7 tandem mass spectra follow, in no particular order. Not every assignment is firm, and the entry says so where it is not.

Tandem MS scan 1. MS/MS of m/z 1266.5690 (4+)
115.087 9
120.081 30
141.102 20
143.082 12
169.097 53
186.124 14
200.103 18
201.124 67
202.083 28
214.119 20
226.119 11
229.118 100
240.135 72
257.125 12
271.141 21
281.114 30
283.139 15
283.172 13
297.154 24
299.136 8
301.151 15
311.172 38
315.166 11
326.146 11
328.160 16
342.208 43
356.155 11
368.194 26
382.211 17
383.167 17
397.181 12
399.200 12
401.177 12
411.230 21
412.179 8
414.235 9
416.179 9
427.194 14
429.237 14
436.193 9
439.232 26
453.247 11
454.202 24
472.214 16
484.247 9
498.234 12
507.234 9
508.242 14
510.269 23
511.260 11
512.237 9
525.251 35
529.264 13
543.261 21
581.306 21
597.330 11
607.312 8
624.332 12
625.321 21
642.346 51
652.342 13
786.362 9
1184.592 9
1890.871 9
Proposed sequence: no peptide assigned

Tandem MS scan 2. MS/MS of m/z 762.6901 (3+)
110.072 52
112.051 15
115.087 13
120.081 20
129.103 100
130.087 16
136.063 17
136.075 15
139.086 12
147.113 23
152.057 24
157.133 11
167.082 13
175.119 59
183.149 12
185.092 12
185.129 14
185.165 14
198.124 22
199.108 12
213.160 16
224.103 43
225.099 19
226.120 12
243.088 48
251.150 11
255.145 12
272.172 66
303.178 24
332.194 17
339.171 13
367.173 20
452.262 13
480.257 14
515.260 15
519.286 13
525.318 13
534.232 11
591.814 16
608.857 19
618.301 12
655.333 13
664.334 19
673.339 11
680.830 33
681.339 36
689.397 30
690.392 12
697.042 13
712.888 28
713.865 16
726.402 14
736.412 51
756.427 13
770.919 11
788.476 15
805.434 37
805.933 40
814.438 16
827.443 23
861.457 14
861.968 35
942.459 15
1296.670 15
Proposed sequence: unassigned

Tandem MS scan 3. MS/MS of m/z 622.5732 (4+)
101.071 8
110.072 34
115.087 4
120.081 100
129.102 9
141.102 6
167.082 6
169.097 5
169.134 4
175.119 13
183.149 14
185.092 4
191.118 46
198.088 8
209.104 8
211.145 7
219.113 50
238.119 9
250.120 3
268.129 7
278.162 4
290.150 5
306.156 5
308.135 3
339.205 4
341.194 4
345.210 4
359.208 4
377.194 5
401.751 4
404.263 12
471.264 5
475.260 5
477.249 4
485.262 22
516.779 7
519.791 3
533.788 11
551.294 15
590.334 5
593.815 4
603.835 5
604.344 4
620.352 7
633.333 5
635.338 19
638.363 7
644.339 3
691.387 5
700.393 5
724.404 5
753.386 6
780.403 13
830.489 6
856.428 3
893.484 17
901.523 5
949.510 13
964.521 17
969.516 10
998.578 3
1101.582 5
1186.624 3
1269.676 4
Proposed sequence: no confident match

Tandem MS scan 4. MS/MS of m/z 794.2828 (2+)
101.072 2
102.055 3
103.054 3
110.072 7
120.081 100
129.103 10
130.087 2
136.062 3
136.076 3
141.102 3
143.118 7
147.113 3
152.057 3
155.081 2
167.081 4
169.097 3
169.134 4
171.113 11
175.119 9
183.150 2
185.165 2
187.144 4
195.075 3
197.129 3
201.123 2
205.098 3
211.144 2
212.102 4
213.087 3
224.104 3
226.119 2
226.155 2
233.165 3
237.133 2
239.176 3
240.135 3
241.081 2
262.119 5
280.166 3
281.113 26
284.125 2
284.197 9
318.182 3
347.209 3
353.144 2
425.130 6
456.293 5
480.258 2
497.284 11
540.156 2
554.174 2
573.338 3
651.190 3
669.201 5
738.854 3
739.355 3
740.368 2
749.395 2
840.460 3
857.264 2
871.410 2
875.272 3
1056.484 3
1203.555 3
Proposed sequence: unassigned

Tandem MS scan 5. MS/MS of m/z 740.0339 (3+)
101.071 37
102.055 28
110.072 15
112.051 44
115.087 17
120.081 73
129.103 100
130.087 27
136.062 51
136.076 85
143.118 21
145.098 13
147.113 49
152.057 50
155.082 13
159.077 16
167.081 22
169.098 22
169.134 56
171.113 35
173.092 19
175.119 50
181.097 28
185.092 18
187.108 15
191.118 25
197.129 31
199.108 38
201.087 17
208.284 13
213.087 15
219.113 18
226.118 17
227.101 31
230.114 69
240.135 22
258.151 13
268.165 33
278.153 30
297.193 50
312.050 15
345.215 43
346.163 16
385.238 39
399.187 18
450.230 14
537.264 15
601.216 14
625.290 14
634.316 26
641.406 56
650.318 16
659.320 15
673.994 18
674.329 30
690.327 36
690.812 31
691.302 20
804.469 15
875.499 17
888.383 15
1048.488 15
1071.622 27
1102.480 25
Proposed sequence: no confident match

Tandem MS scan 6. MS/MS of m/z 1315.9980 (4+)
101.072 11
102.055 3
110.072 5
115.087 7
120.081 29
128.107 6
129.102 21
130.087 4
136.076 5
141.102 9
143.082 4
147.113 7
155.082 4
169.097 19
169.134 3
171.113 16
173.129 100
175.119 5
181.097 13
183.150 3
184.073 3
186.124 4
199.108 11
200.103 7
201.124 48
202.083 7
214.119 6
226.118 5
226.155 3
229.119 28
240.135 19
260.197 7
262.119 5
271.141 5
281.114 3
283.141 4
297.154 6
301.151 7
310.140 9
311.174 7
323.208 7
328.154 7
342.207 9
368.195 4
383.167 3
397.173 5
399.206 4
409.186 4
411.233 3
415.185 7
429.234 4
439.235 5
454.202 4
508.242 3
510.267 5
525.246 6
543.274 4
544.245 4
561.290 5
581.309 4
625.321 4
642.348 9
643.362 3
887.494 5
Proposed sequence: no confident match

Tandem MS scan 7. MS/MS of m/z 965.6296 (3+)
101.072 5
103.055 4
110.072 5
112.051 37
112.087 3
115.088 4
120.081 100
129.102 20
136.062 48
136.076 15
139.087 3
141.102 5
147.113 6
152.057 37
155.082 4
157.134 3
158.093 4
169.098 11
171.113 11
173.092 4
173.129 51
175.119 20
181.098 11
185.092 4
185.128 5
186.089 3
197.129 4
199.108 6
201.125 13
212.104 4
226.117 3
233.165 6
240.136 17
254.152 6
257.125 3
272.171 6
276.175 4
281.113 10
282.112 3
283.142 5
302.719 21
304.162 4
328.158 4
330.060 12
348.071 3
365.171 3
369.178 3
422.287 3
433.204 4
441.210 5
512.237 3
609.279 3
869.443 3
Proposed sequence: not identified

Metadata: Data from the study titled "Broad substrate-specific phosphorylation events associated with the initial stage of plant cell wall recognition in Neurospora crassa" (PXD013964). The sample was sourced from Neurospora crassa. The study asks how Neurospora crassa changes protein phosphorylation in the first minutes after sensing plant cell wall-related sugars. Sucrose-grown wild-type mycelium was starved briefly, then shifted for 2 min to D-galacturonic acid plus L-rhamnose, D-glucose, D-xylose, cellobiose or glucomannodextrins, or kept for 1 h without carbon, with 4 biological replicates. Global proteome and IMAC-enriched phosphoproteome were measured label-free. Proteins were digested with trypsin. MS/MS acquired on Q Exactive.